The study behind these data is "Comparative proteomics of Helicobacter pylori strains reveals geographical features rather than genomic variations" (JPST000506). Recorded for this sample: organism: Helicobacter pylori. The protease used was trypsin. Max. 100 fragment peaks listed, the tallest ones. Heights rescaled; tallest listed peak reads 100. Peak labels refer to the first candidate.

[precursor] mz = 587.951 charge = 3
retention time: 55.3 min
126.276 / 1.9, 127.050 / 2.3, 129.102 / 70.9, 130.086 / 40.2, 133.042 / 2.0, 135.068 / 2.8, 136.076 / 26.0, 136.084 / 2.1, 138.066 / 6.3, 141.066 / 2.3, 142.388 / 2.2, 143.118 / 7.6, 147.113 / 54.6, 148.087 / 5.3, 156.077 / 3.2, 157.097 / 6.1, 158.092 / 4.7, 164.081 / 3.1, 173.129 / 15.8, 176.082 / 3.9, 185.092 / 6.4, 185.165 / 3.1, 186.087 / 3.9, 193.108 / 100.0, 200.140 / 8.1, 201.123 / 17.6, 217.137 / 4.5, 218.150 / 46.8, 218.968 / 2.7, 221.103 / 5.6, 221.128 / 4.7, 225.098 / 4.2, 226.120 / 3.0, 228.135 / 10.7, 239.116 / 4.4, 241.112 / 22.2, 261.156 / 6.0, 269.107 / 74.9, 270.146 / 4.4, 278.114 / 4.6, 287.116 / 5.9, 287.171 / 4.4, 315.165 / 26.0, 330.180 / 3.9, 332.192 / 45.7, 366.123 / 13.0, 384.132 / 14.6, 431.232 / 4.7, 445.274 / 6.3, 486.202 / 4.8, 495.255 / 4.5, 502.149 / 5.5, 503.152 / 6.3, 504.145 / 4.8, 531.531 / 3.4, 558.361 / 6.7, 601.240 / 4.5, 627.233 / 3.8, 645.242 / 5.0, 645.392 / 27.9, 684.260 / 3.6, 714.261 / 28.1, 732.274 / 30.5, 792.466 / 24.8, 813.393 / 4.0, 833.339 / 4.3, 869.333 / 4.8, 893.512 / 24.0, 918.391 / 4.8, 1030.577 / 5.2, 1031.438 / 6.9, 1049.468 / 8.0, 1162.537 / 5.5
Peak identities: 129.102 y1-H2O, 130.086 y1-NH3, 147.113 y1, 158.092 int NA-CO, 186.087 int NA, 200.140 y2-H2O, 201.123 y2-NH3, 218.150 y2, 221.103 int HT-H2O, 225.098 int SH, 228.135 int IN, 239.116 int HT, 241.112 a2, 269.107 b2, 315.165 y3-NH3, 332.192 y3, 366.123 b3-H2O, 384.132 b3, 445.274 y4, 558.361 y5, 627.233 b6-H2O, 645.242 b6, 645.392 y6, 714.261 b7-H2O, 732.274 b7, 792.466 y7, 869.333 b8, 893.512 y8, 1030.577 y9
Best candidate: HMDGFGSHTFSLINAK
Estimated confidence: confident
Intensity explained: 66%; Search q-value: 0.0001; Protein match: Catalase (katA, P77872); Residues: 192-207; Species: Helicobacter pylori; Residues whose order the peaks leave open: H1-M2, G4-G6